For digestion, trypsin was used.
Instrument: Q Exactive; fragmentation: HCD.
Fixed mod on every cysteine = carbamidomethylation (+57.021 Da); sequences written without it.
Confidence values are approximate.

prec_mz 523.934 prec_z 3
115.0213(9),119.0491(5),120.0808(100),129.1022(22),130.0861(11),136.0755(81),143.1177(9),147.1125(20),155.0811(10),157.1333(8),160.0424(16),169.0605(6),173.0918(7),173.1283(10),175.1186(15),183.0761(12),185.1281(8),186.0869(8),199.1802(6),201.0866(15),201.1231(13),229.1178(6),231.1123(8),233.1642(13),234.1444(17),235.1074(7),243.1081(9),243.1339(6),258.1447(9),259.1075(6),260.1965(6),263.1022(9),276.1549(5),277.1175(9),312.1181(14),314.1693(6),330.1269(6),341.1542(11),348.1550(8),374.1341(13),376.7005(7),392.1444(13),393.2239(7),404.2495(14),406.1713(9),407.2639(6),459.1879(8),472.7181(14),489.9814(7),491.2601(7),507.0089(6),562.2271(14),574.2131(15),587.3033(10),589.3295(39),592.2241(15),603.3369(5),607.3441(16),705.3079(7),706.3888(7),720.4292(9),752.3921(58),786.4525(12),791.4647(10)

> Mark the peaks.
y1 at 147.1125; y2 at 234.1444; y4 at 404.2495; y6 at 589.3295; y7 at 752.3921; y7^2+ at 376.7005; b2 at 201.0866; b3 at 330.1269; b5 at 592.2241; b6 at 705.3079; y1-H2O at 129.1022; y1-NH3 at 130.0861; y5-NH3^2+ at 258.1447; b2-H2O at 183.0761; b3-H2O at 312.1181; b4-H2O at 459.1879; b5-H2O at 574.2131; a2 at 173.0918; int IS-CO at 173.1283; int GQ at 186.0869; int IS at 201.1231; int DI at 229.1178; int FD-CO at 235.1074; int GQG at 243.1081; int EF-H2O at 259.1075; int FD at 263.1022; int EF at 277.1175; int AEF at 348.1550; int EFD-H2O at 374.1341; int EFD at 392.1444; int YGQG at 406.1713; F immonium at 120.0808; Y immonium at 136.0755

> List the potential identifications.
EAEFDIIYGQGISK
Assignment confidence: secure, 99%

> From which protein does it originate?
Protein RecA (recA, A3DEA3, Acetivibrio thermocellus), residues 255 to 268.